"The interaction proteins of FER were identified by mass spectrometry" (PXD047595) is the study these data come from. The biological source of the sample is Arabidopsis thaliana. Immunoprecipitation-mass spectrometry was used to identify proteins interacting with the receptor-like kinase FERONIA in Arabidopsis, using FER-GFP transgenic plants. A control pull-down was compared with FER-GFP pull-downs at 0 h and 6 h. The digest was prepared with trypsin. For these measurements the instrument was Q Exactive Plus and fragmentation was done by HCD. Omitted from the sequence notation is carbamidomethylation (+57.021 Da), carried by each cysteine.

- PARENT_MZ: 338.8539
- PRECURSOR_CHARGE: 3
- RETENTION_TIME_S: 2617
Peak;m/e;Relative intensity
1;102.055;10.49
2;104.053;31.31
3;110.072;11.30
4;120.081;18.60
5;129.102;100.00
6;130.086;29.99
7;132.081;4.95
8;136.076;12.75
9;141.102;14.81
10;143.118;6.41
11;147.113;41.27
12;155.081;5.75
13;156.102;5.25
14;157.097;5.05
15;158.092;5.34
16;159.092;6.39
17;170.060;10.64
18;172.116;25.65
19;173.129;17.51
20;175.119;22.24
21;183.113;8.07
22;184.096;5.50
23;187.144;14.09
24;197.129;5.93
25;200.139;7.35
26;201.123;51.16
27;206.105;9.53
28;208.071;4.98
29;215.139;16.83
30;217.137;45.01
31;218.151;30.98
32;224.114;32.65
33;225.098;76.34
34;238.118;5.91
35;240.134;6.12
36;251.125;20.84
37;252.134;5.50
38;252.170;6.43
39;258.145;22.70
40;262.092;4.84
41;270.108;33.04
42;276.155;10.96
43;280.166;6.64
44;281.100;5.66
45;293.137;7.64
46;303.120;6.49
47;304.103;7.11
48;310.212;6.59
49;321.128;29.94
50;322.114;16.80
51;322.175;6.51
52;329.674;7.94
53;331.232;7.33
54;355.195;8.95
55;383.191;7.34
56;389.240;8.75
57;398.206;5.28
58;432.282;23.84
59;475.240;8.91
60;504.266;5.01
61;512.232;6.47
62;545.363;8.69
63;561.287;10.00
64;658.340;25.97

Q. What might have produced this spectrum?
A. DLKPGDLEK, confident

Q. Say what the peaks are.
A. 102.055 [immonium E], 129.102 [y1-18], 130.086 [y1-17], 147.113 [y1], 201.123 [a2], 258.145 [y2-18], 270.108 [internal PGD], 276.155 [y2], 329.674 [y6(2+)], 383.191 [internal PGDL], 389.240 [y3], 398.206 [internal KPGD], 504.266 [y4], 512.232 [internal PGDLE], 561.287 [y5], 658.340 [y6]

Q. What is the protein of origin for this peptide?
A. Nucleolar protein 56 (AT9943_LOCUS4049, A0A7G2E185), residues 1226 to 1234; number of other genes with the same peptide: 4.

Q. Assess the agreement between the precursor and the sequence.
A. The m/z should be 338.8537 in theory, so the error is +0.5 ppm.

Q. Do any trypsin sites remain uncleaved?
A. No, none.

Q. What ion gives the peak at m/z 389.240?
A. Peak at m/z 389.240, assigned y3: the last 3 residues (LEK), charge 1+.